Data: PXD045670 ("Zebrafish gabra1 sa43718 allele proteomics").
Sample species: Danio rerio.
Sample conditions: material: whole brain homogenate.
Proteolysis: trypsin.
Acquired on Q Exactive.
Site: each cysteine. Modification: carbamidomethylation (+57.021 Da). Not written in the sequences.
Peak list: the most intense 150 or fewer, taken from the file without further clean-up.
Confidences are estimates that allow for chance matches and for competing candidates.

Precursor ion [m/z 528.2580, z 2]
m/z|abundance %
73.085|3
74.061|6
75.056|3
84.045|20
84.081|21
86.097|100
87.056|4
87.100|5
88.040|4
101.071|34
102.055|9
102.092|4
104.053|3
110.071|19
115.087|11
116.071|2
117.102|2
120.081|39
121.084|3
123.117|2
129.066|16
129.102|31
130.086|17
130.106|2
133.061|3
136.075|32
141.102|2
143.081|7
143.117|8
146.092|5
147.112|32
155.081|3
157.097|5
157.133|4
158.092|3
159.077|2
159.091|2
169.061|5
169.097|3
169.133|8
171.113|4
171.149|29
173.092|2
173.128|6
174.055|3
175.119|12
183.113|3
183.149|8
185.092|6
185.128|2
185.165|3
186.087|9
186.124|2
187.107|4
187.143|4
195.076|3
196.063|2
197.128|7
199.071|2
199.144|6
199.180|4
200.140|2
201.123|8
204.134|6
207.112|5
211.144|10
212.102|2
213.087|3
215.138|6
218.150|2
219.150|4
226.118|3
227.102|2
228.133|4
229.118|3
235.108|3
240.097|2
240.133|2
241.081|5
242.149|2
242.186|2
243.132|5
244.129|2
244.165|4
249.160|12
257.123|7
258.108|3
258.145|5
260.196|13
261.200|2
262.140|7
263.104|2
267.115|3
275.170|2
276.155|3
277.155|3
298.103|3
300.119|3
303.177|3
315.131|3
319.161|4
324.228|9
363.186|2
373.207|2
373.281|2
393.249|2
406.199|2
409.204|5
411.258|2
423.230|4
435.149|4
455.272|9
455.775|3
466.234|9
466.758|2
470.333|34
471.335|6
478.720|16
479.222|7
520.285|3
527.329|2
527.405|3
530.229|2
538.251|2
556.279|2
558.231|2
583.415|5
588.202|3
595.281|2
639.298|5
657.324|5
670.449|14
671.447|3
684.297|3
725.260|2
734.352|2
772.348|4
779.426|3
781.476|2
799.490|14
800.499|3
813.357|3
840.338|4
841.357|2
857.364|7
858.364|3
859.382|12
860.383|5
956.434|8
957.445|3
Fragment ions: 147.112 [y1]; 262.140 [y2]; 409.204 [y3]; 556.279 [y4]; 657.324 [y5]; 772.348 [y6]; 859.382 [y7]; 956.434 [y8]; 478.720 [y8^2+]; 197.128 [b2]; 129.102 [y1-H2O]; 130.086 [y1-NH3]; 244.129 [y2-H2O]; 169.133 [a2]; 74.061 [T immonium]; 84.081 [K-NH3 immonium]; 88.040 [D immonium]; 120.081 [F immonium]; 121.084 [F immonium 13C]; 130.106 [y1-H2O 13C]; 479.222 [y8^2+ 13C]; 860.383 [y7 13C]; 957.445 [y8 13C]
Possible sequences:
1. VPSDTFFDK, 99%
Formula: C49H70N10O16
Calculated mass: 1054.4971 Da
Matched intensity: 24%
Backbone bonds with an ion: 8 of 8
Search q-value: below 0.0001
Protein: Dystroglycan 1 (dag1, Q8JHU7)
Residues: 493-501
Order not shown by the fragments: none
Probably co-isolated: AGQESLPILK, charge 2, m/z 528.31; its peaks: 129.066 [b2]; 257.123 [b3]; 260.196 [y2]; 373.281 [y3]; 470.333 [y4]; 583.415 [y5]; 670.449 [y6]; 799.490 [y7]